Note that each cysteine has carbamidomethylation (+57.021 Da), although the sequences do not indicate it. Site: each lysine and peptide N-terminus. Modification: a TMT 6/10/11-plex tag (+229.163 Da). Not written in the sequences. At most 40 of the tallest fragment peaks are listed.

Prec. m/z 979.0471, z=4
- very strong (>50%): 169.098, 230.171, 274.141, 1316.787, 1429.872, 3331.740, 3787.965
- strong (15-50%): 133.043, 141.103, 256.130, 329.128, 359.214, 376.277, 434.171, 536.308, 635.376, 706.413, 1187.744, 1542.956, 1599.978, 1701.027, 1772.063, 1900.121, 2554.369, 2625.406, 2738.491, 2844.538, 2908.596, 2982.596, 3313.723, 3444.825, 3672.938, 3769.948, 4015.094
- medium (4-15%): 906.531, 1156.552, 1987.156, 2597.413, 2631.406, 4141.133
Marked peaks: y1 +K at 376.277, y2 +C at 536.308, y3 +V at 635.376, y4 +A at 706.413, y6 +SL at 906.531, b17 at 2554.369, b18 +A at 2625.406, b19 +I at 2738.491, b21 +LG at 2908.596, a18 at 2597.413, immonium C(cam) at 133.043, intact tag at 230.171
Best hit: LMIEMDGTENKSKFGANAILGVSLAVCK (confidence 90%)
Calculated monoisotopic mass: 3912.1698 Da
Backbone bonds with an ion: 9 of 27
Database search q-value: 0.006
From protein: Alpha-enolase (ENO1, P06733)
Position in protein: 93-120

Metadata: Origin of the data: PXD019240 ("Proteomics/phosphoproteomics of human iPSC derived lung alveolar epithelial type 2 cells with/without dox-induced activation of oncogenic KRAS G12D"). Species of origin: Homo sapiens. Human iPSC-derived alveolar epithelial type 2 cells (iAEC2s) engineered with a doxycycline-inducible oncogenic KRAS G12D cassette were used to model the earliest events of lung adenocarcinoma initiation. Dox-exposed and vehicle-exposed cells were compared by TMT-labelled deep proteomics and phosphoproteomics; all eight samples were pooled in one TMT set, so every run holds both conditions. The protease here was trypsin. Recorded on Q Exactive HF-X. Where isotope peaks gave a fragment's charge, it was converted to its singly charged m/z.